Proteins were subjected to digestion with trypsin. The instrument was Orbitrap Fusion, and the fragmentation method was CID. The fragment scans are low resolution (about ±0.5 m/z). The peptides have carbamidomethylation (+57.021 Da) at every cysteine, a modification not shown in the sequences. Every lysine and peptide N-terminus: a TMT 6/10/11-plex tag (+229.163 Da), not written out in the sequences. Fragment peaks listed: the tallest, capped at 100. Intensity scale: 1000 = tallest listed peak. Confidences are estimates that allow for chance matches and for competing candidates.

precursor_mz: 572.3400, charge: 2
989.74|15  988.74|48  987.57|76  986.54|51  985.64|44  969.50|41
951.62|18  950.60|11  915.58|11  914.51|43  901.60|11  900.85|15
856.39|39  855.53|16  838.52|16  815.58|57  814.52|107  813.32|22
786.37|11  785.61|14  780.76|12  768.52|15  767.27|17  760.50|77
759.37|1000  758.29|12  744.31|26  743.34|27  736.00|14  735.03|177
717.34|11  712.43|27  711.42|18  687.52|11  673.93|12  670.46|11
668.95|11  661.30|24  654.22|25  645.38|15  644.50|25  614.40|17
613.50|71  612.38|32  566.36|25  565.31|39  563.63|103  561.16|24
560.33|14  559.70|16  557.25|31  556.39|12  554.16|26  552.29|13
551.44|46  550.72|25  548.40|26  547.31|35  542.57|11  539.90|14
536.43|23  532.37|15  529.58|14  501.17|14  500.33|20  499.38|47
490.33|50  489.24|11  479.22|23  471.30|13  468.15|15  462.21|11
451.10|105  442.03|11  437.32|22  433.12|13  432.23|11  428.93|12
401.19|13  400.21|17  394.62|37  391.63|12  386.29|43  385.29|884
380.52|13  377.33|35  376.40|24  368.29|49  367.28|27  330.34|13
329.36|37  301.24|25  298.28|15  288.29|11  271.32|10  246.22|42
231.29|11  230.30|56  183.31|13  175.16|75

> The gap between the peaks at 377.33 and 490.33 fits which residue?
The residue matching the gap of 113.00 is leucine or isoleucine (L/I), residue mass 113.08.

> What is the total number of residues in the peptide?
8 residues in total.

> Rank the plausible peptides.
{"FLGPDPLR": "high"}

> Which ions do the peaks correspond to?
175.16: y1+; 385.29: y3+; 377.33: b1+; 490.33: b2+; 547.31: b3+; 644.50: b4+; 759.37: b5+; 856.39: b6+; 969.50: b7+; 367.28: y3-H2O+; 368.29: y3-NH3+; 563.63: precursor-H2O++; 386.29: y3+ iso1; 760.50: b5+ iso1

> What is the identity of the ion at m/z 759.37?
The annotation at m/z 759.37 is b5+, which stands for the first 5 residues (FLGPD), charge 1+.

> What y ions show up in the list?
y1 and y3.

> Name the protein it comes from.
F-box domain-containing protein (PAPYR_7009, A0ABQ8UIJ1), residues 1234 to 1241; number of other genes with the same peptide: 1.